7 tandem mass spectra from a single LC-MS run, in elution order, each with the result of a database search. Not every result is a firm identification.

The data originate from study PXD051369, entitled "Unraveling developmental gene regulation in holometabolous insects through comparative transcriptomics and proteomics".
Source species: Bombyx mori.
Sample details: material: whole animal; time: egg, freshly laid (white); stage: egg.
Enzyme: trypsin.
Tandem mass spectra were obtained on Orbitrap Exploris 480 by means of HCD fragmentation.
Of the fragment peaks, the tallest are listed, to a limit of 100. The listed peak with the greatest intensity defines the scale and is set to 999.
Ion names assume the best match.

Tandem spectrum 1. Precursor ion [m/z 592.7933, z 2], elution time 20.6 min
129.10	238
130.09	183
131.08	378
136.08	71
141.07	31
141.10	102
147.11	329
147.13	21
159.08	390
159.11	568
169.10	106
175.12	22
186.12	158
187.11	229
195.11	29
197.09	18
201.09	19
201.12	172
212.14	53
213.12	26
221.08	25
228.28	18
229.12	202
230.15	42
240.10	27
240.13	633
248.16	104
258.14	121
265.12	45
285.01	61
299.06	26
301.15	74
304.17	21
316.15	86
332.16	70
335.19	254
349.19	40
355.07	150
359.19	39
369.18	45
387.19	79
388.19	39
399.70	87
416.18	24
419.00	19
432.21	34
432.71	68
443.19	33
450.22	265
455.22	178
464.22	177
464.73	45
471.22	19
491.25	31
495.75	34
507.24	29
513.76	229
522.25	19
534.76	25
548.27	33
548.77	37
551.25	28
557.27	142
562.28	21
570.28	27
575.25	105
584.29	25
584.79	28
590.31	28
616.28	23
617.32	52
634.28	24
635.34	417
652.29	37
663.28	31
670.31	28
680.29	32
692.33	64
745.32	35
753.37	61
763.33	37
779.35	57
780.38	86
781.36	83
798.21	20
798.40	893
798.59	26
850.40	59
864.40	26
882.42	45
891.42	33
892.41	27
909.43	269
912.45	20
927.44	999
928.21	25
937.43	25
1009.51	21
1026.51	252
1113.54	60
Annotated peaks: 147.11 = y1; 248.16 = y2; 335.19 = y3; 450.22 = y4; 635.34 = y5; 798.40 = y6; 399.70 = y6^2; 927.44 = y7; 464.22 = y7^2; 1026.51 = y8; 513.76 = y8^2; 1113.54 = y9; 557.27 = y9^2; 159.08 = b2; 258.14 = b3; 387.19 = b4; 850.40 = b7; 937.43 = b8; 129.10 = y1-H2O; 130.09 = y1-NH3; 432.21 = y4-H2O; 617.32 = y5-H2O; 780.38 = y6-H2O; 909.43 = y7-H2O; 455.22 = y7-H2O^2; 548.27 = y9-H2O^2; 141.07 = b2-H2O; 240.13 = b3-H2O; 369.18 = b4-H2O; 131.08 = a2; 230.15 = a3; 359.19 = a4; 159.11 = internal-SV-CO; 169.10 = internal-SV-H2O; 187.11 = internal-SV; 201.12 = internal-VE-CO; 229.12 = internal-VE; 301.15 = internal-K[+57.0215]D; 316.15 = internal-SVE; 349.19 = internal-YK[+57.0215]; 551.25 = internal-YK[+57.0215]DS; 136.08 = Imm-Y; 548.77 = y9-H2O^2+i
Putative peptide: ASVEYK[+57.0215]DSTK (confidence 0.75); none of these (confidence 0.25)

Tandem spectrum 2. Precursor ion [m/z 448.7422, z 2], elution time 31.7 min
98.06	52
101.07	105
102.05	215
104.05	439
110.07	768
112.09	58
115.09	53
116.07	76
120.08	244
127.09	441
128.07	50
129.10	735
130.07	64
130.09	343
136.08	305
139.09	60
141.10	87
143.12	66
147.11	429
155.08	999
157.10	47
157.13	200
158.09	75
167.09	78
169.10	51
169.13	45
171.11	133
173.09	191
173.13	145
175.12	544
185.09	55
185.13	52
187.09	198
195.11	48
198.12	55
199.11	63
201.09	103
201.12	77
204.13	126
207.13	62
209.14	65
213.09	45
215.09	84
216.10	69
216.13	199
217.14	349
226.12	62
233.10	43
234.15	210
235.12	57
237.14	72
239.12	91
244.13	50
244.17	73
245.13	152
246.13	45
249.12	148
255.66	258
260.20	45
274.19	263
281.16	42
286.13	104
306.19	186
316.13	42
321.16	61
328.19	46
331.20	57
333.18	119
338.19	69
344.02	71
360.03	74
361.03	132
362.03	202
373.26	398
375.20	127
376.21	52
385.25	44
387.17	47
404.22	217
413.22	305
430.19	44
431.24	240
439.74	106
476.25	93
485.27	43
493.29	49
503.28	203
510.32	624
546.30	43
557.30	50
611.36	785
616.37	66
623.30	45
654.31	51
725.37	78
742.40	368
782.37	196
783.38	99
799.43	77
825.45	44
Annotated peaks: 175.12 = y1; 274.19 = y2; 373.26 = y3; 510.32 = y4; 255.66 = y4^2; 611.36 = y5; 306.19 = y5^2; 742.40 = y6; 799.43 = y7; 98.06 = b1; 155.08 = b2; 286.13 = b3; 387.17 = b4; 623.30 = b6; 158.09 = y1-NH3; 493.29 = y4-NH3; 127.09 = a2; 439.74 = parent-H2O^2; 209.14 = internal-HV-CO; 215.09 = internal-MT-H2O; 233.10 = internal-MT; 237.14 = internal-HV; 239.12 = internal-TH; 338.19 = internal-THV; 104.05 = Imm-M; 110.07 = Imm-H; 112.09 = Imm-R-NH3
Putative peptide: [+26.0157]-AGMTHVVR (confidence 0.60); none of these (confidence 0.40)

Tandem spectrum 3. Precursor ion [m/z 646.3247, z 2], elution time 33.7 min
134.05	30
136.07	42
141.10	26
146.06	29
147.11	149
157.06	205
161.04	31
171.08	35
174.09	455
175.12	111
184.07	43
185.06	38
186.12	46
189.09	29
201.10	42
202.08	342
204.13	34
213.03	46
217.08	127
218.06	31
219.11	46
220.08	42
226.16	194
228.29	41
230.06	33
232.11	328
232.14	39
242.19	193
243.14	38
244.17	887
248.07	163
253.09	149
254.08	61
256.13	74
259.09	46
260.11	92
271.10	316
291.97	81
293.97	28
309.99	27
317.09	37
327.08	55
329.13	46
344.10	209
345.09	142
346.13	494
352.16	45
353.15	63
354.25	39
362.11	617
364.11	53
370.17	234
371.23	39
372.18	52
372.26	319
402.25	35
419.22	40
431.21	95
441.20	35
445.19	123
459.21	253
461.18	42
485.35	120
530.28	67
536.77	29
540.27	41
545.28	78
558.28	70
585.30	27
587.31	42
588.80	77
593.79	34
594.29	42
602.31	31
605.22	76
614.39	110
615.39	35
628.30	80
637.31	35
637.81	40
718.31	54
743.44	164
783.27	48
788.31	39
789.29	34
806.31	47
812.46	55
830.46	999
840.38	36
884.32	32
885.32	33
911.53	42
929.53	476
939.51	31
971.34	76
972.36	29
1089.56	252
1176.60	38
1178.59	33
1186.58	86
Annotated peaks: 147.11 = y1; 244.17 = y2; 372.26 = y3; 485.35 = y4; 614.39 = y5; 743.44 = y6; 830.46 = y7; 929.53 = y8; 1089.56 = y9; 545.28 = y9^2; 1176.60 = y10; 588.80 = y10^2; 202.08 = b2; 362.11 = b3; 461.18 = b4; 226.16 = y2-H2O; 354.25 = y3-H2O; 812.46 = y7-H2O; 911.53 = y8-H2O; 536.77 = y9-NH3^2; 184.07 = b2-H2O; 185.06 = b2-NH3; 344.10 = b3-H2O; 345.09 = b3-NH3; 174.09 = a2; 637.31 = parent-NH3^2; 189.09 = internal-SE-CO; 217.08 = internal-SE; 220.08 = internal-SC[+57.0215]-CO; 230.06 = internal-SC[+57.0215]-H2O; 232.11 = internal-C[+57.0215]V-CO; 242.19 = internal-IK; 243.14 = internal-EI; 248.07 = internal-SC[+57.0215]; 259.09 = internal-EE; 260.11 = internal-C[+57.0215]V; 346.13 = internal-SEE; 371.23 = internal-EIK; 372.18 = internal-EEI; 445.19 = internal-VSEE; 459.21 = internal-SEEI; 637.81 = parent-NH3^2+i
Putative peptide: NSC[+57.0215]VSEEIKPK at M+1 (confidence 0.99)

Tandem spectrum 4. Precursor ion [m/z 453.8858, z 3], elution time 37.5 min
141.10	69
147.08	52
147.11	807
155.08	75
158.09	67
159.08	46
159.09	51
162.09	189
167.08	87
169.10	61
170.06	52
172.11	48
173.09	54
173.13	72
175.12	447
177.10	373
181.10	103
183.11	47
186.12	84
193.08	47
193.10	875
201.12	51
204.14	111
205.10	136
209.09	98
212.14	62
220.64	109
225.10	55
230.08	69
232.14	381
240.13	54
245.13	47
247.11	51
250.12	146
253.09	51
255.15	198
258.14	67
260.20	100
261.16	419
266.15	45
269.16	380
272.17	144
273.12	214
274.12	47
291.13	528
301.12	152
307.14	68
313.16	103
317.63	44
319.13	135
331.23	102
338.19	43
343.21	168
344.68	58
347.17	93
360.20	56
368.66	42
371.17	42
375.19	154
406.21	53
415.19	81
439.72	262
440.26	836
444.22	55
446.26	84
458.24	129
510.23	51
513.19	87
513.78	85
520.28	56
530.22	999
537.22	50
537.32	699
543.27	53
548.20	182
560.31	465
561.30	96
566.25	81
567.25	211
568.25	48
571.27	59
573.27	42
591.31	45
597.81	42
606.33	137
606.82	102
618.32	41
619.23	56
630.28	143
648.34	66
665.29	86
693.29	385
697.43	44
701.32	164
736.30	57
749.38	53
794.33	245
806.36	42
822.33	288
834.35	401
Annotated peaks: 175.12 = y1; 272.17 = y2; 343.21 = y3; 172.11 = y3^2; 440.26 = y4; 220.64 = y4^2; 537.32 = y5; 269.16 = y5^2; 415.19 = b3; 530.22 = b4; 693.29 = b5; 822.33 = b6; 158.09 = y1-NH3; 255.15 = y2-NH3; 520.28 = y5-NH3; 648.34 = y6-H2O; 406.21 = y7-H2O^2; 513.19 = b4-NH3; 665.29 = a5; 794.33 = a6; 266.15 = internal-PPA
Putative peptide: REEDYEPPAPR at M+1 (confidence 0.99)

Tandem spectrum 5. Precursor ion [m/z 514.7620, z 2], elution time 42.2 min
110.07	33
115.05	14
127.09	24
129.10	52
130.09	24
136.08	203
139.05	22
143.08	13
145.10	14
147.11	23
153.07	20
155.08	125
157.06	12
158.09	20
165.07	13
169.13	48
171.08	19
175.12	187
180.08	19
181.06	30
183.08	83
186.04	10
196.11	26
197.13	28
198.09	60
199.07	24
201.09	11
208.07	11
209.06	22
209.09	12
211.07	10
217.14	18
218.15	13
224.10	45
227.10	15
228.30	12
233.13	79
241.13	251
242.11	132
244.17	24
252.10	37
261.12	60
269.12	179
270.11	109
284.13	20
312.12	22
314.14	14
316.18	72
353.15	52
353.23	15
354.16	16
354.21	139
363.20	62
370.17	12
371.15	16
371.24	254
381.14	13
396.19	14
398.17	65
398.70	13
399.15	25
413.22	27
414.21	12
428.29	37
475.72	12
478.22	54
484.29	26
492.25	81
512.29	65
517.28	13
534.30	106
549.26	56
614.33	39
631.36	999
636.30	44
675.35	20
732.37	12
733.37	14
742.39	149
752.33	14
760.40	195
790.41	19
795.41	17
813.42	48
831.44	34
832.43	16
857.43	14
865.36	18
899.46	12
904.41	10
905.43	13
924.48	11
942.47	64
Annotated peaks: 175.12 = y1; 371.24 = y3; 534.30 = y4; 631.36 = y5; 316.18 = y5^2; 760.40 = y6; 831.44 = y7; 198.09 = b2; 269.12 = b3; 398.17 = b4; 158.09 = y1-NH3; 353.23 = y3-H2O; 354.21 = y3-NH3; 517.28 = y4-NH3; 614.33 = y5-NH3; 742.39 = y6-H2O; 813.42 = y7-H2O; 180.08 = b2-H2O; 181.06 = b2-NH3; 252.10 = b3-NH3; 381.14 = b4-NH3; 241.13 = a3; 370.17 = a4; 127.09 = internal-T[-18.0106]A-CO; 155.08 = internal-T[-18.0106]A; 169.13 = internal-PV-CO; 183.08 = internal-AE-H2O; 197.13 = internal-PV; 201.09 = internal-AE; 209.09 = internal-EP-H2O; 227.10 = internal-EP; 233.13 = internal-PY-CO; 261.12 = internal-PY; 284.13 = internal-T[-18.0106]AE; 136.08 = Imm-Y
Putative peptide: NT[-18.0106]AEPYPVR (confidence 0.90)

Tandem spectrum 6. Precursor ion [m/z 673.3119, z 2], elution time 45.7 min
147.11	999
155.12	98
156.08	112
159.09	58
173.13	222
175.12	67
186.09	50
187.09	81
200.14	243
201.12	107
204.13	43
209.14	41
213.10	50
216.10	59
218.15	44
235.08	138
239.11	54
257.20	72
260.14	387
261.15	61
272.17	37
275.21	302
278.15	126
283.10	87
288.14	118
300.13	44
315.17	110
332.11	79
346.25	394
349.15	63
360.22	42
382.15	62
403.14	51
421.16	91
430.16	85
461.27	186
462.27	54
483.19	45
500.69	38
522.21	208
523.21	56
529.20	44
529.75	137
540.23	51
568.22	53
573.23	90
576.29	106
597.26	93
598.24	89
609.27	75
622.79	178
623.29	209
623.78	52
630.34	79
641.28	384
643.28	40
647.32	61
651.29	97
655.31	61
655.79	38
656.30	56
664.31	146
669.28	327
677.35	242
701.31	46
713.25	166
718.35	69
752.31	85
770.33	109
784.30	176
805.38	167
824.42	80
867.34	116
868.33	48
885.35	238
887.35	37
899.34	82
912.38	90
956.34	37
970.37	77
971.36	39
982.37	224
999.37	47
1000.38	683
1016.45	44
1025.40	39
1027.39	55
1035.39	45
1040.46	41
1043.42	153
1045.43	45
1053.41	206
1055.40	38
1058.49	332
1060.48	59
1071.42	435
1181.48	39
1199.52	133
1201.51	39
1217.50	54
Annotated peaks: 147.11 = y1; 275.21 = y2; 346.25 = y3; 461.27 = y4; 677.35 = y6; 824.42 = y7; 1058.49 = y9; 529.75 = y9^2; 622.79 = y10^2; 288.14 = b2; 522.21 = b4; 669.28 = b5; 770.33 = b6; 885.35 = b7; 1000.38 = b8; 1071.42 = b9; 1199.52 = b10; 257.20 = y2-H2O; 752.31 = b6-H2O; 867.34 = b7-H2O; 982.37 = b8-H2O; 1053.41 = b9-H2O; 260.14 = a2; 641.28 = a5; 1043.42 = a9; 664.31 = parent-H2O^2; 200.14 = internal-AK; 235.08 = internal-D[-18.0106]H; 315.17 = internal-DAK; 332.11 = internal-TDD; 382.15 = internal-D[-18.0106]HF; 403.14 = internal-TDDA; 421.16 = internal-WD[-18.0106]H; 159.09 = Imm-W; 623.29 = y10^2+i
Putative peptide: TWD[-18.0106]HFTDDAKK (confidence 0.90)

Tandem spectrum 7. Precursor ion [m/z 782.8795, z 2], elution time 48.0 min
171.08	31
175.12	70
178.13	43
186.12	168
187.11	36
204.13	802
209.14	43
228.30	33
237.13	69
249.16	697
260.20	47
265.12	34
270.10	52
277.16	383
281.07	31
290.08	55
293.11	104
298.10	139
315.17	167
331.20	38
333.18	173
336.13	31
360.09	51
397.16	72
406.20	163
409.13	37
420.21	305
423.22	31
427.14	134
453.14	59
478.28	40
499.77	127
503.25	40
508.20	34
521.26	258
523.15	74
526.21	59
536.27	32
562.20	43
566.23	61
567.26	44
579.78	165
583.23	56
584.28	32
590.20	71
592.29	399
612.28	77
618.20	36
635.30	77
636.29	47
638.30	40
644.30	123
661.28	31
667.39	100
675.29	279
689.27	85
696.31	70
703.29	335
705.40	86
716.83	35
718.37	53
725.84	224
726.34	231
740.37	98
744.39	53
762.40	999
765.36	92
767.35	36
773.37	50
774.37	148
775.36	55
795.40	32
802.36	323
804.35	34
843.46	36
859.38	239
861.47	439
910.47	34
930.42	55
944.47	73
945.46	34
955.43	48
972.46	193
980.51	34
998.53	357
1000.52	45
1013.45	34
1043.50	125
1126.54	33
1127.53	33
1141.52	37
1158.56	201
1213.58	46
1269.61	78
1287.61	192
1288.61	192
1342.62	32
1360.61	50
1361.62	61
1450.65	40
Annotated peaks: 204.13 = y2; 333.18 = y3; 420.21 = y4; 521.26 = y5; 592.29 = y6; 762.40 = y8; 861.47 = y9; 998.53 = y10; 499.77 = y10^2; 1158.56 = y11; 579.78 = y11^2; 1287.61 = y12; 644.30 = y12^2; 1450.65 = y13; 725.84 = y13^2; 277.16 = b2; 406.20 = b3; 566.23 = b4; 703.29 = b5; 802.36 = b6; 859.38 = b7; 972.46 = b8; 1043.50 = b9; 1360.61 = b12; 186.12 = y2-H2O; 187.11 = y2-NH3; 315.17 = y3-H2O; 503.25 = y5-H2O; 744.39 = y8-H2O; 843.46 = y9-H2O; 980.51 = y10-H2O; 1141.52 = y11-NH3; 635.30 = y12-H2O^2; 716.83 = y13-H2O^2; 1126.54 = b10-H2O; 1213.58 = b11-H2O; 1342.62 = b12-H2O; 249.16 = a2; 675.29 = a5; 774.37 = a6; 773.37 = parent-H2O^2; 209.14 = internal-HV-CO; 237.13 = internal-HV; 265.12 = internal-YE-CO; 270.10 = internal-C[+57.0215]H-CO; 290.08 = internal-EC[+57.0215]; 293.11 = internal-YE; 298.10 = internal-C[+57.0215]H; 397.16 = internal-C[+57.0215]HV; 409.13 = internal-EC[+57.0215]H-H2O; 427.14 = internal-EC[+57.0215]H; 453.14 = internal-YEC[+57.0215]; 526.21 = internal-EC[+57.0215]HV; 726.34 = y13^2+i; 1127.53 = b10-H2O+i; 1288.61 = y12+i; 1361.62 = b12+i
Putative peptide: IYEC[+57.0215]HVGIATSEGK at M+1 (confidence 0.99)